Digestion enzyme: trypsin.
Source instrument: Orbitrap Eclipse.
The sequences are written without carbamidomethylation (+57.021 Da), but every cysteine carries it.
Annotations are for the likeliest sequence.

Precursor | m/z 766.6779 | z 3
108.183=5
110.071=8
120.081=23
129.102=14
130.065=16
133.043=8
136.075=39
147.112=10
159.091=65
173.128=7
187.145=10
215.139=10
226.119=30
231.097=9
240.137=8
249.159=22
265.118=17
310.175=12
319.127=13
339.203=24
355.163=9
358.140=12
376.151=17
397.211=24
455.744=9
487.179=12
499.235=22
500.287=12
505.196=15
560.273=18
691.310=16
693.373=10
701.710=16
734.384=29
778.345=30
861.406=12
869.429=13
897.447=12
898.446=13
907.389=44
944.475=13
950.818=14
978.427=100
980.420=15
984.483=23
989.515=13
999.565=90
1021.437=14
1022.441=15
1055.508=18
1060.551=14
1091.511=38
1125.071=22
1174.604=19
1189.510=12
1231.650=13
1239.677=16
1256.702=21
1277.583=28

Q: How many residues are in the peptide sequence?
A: Number of residues: 18.

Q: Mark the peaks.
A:
y1 +K	147.11
y2 +Y	310.18
y3 +S	397.21
y4 +Y	560.27
y5 +M	691.31
y6 +S	778.35
y7 +E	907.39
y8 +A	978.43
y9 +I	1091.51
y10 +W	1277.58
b7	861.41
b8 +C	1021.44
y1-H2O	129.10
b3-H2O	376.15
b4-H2O	505.20
b9-H2O	1189.51
a2	265.12
internal PQ	226.12
internal TE	231.10
internal PQL	339.20
internal EPQ	355.16
internal PQLC	499.24
imm C(cam)	133.04
imm Y	136.08
imm W	159.09
b8+i	1022.44

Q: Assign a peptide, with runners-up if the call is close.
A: EYTEPQLCWIAESMYSYK
Confidence in the match: high

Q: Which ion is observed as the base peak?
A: m/z: 978.427 | Ion: y8 | Description: the last 8 residues (AESMYSYK), charge 1+

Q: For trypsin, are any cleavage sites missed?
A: No missed sites.

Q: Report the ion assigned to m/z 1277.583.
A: The peak at m/z 1277.583 belongs to y10, i.e. the last 10 residues (WIAESMYSYK), charge 1+.

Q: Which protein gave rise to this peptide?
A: Uncharacterized protein (TGME49_314080, A0A125YNQ9), residues 71 to 88.